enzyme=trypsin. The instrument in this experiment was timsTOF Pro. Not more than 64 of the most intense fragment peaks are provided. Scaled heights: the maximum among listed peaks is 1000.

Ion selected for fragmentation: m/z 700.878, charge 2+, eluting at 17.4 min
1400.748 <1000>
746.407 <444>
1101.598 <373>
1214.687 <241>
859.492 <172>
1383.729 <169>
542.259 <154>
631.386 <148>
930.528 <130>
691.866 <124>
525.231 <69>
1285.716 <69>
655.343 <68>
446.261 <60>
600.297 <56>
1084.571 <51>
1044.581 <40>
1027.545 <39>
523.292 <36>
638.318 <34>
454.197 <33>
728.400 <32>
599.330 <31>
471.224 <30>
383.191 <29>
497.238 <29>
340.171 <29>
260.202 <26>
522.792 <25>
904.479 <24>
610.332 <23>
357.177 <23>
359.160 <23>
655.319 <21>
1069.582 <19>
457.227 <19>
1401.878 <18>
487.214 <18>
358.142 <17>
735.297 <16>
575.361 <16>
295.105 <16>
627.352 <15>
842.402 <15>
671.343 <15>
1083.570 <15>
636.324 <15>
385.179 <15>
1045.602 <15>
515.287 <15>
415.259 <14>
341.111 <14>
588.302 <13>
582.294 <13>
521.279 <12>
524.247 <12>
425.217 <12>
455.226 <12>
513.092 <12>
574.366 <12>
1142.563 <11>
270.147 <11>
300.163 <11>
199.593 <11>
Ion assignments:
y4 446.261
y5 574.366
y6 631.386
y7 746.407
y8 859.492
y9 930.528
y10 1044.581
y10^2+ 522.792
y11 1101.598
y12 1214.687
y13 1285.716
b4 357.177
b5 471.224
b6 542.259
b7 655.343
y7-18 728.400
y10-17 1027.545
y11-18 1083.570
y11-17 1084.571
y12-17^2+ 599.330
b5-17 454.197
b6-18 524.247
b6-17 525.231
b7-17 638.318
a7 627.352
p-18^2+ 691.866
p 1400.748
Interpretation: DALGNAIDGKGEIK
ID confidence: very high, 99%
Modifications: none
Molecular formula: C59H101N17O22
Matched intensity: 80%
Bond coverage: 10 of 13
Precursor neutral mass: 1399.741 Da
Specificity: one end was not made by the enzyme